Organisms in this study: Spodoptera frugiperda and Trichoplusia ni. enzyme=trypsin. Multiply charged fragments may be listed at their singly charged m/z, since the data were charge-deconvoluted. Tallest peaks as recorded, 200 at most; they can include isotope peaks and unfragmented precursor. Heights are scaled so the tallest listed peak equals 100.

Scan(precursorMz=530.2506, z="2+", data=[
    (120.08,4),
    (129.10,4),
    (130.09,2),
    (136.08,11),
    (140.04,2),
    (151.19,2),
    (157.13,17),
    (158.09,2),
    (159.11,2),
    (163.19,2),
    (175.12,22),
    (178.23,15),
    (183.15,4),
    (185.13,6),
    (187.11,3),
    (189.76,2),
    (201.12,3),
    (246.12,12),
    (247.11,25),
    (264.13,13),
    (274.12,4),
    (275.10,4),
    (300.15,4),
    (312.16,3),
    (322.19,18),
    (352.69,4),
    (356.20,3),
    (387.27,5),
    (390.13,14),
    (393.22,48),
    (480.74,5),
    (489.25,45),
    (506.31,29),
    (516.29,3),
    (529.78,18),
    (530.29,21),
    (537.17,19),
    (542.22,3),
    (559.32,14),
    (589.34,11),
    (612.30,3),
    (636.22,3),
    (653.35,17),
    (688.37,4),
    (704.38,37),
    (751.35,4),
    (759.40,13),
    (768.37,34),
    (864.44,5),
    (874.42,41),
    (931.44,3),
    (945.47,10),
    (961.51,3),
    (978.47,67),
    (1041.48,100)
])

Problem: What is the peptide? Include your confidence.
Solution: QYDM[Oxidation]LAFR
P(correct): 99%

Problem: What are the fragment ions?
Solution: 120.08 is immonium F, 136.08 is immonium Y, 158.09 is y1-NH3, 175.12 is y1, 264.13 is a2, 274.12 is b2-H2O, 275.10 is b2-NH3, 322.19 is y2, 390.13 is b3-NH3, 393.22 is y3, 506.31 is y4, 537.17 is b4-NH3, 589.34 is y5-CH4SO, 653.35 is y5, 704.38 is y6-CH4SO, 751.35 is y6-NH3, 768.37 is y6, 931.44 is y7

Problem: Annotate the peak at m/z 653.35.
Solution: m/z 653.35 = y5; the last 5 residues (MLAFR), charge 1+.